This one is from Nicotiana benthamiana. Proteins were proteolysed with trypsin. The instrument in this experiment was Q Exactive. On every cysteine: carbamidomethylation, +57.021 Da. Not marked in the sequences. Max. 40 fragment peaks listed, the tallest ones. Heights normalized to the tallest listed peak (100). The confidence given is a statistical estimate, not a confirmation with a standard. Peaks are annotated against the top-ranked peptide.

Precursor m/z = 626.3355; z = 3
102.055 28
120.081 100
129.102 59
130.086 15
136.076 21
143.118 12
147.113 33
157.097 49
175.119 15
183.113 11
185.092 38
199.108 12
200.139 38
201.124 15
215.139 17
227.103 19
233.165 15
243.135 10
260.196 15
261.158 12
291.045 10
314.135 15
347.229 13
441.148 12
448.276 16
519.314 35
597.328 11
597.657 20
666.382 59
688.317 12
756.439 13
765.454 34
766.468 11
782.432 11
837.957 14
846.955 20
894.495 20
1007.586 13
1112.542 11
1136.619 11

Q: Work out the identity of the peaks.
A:
147.113	y1
260.196	y2
347.229	y3
448.276	y4
519.314	y5
666.382	y6
765.454	y7
894.495	y8
1007.586	y9
1136.619	y10
782.432	y14^2+
846.955	y15^2+
597.328	y16^3+
185.092	b2
314.135	b3
1112.542	b10
129.102	y1-18
130.086	y1-17
837.957	y15-18^2+
157.097	a2
183.113	internal-SL-18
199.108	internal-PE-28
201.124	internal-SL
215.139	internal-EL-28
227.103	internal-PE
243.135	internal-EL
102.055	immonium E
120.081	immonium F
597.657	y16^3+ iso1

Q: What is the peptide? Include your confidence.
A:
1. SPEEGLKELEVFATSLK, near certain